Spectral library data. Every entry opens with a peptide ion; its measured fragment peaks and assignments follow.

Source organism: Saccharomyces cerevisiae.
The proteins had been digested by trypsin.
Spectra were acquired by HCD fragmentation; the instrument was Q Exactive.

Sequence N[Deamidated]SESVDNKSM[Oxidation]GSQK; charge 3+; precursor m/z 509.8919
```text
110.072=8
112.040=7
129.066=25
129.103=78 y1-H2O
130.050=16
130.087=17 y1-NH3
141.103=6
147.113=28 y1
157.061=32
159.113=32 int. SV-CO
171.077=9
175.072=43 a2
175.120=6
185.056=21 b2-H2O
187.108=11 int. SV
189.087=21 int. SE-CO
199.071=24 int. SE-H2O
202.083=8
203.066=37 b2
213.087=9
217.082=20 int. SE
226.119=7
240.135=13
241.081=6
243.145=5 int. NK
244.166=9
251.104=5
254.114=5
258.146=6 y2-NH3
262.141=5
268.093=10
275.172=7 y2
286.105=16
298.140=7
311.172=51
314.098=30 b3-H2O
332.110=7 b3
382.209=9
383.119=5
391.197=11 y7++
401.132=11 b4-H2O
408.883=5
416.220=9 y8-CH4SO++
419.140=5 b4
419.224=15 y4
439.266=5
439.710=8 y8-NH3++
448.219=48 y8++
451.697=7
457.243=9 int. VDNK
473.737=13 y9-CH4SO++
473.878=7
474.225=5
479.549=17
482.188=7
482.309=20
488.878=5
489.281=5
491.733=8
492.233=8
492.297=5
493.277=16
496.733=10 y9-H2O++
497.221=14 y9-NH3++
498.218=5
500.746=9
501.741=7
504.217=5 precursor-NH3+++
505.733=71 y9++
506.728=11
523.272=11 y10-CH4SO++
555.268=41 y10++
566.260=7 y5
566.784=38 y11-CH4SO++
589.293=10 y6-CH4SO
589.779=10 y11-H2O++
590.276=14 y11-NH3++
598.783=100 y11++
598.942=7
619.287=10
622.300=10
631.307=14 y12-CH4SO++
636.289=5
645.293=8
645.787=5
653.292=32 y6
654.298=37 y12-H2O++
663.304=35 y12++
697.810=5 y13-H2O++
706.824=16 y13++
729.350=8
730.320=7
738.326=5
748.329=11
781.386=9 y7
813.399=5
946.460=5 y9-CH4SO
993.436=5 y9-NH3
1010.461=13 y9
1011.449=9
```
Confidence in the match: 99%